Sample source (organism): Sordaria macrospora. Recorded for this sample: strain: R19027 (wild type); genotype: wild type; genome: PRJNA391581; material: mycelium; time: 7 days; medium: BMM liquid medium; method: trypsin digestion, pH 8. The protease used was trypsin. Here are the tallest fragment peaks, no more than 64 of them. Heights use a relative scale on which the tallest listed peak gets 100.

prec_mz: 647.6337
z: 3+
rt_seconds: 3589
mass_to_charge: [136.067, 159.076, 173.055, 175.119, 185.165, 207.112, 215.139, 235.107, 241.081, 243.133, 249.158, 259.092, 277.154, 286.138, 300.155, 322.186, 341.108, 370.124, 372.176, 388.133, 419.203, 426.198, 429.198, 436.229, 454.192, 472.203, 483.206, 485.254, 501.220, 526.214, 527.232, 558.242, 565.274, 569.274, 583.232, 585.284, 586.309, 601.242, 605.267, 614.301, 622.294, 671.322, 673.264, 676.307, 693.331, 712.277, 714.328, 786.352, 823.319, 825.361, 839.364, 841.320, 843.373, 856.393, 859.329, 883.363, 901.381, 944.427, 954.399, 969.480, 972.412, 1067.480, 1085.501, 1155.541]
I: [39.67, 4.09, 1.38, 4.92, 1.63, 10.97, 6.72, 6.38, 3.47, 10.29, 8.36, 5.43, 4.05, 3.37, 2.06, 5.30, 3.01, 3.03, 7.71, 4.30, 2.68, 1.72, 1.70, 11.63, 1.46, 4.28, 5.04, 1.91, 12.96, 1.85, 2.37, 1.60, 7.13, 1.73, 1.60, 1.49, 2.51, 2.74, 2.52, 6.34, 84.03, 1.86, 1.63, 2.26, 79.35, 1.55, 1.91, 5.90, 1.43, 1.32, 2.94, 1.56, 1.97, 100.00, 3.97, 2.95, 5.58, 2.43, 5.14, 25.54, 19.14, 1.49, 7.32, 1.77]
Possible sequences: {"IEEELGDN(+0.98)AIYAGENFR": 0.99}
PTMs: deamidation on N8
Elemental formula: C84H125N21O32
Error: -0.4 ppm
Share of listed intensity explained: 85%
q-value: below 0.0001
Organism: Sordaria macrospora
Precursor neutral mass: 1939.879 Da
Stretches of unproven order: I1-E2
Assigned peaks: 173.055 is internal-GD, 175.119 is y1, 207.112 is internal-YA-CO, 215.139 is a2, 235.107 is internal-YA, 241.081 is internal-EE-H2O, 243.133 is b2, 249.158 is internal-IY-CO, 259.092 is internal-EE, 277.154 is internal-IY, 286.138 is internal-LGD, 300.155 is internal-ELG, 322.186 is y2, 370.124 is internal-EEE-H2O, 372.176 is b3, 388.133 is internal-EEE, 419.203 is y3-NH3, 429.198 is internal-EELG, 436.229 is y3, 483.206 is b4-H2O, 501.220 is b4, 565.274 is y4, 569.274 is y10-H2O++, 586.309 is a5, 605.267 is y5-NH3, 614.301 is b5, 622.294 is y5, 671.322 is b6, 676.307 is y6-NH3, 693.331 is y6, 786.352 is b7, 839.364 is y7-NH3, 856.393 is y7, 883.363 is b8-H2O, 901.381 is b8, 954.399 is b9-H2O, 969.480 is y8, 972.412 is b9, 1067.480 is b10-H2O, 1085.501 is b10, 1155.541 is y10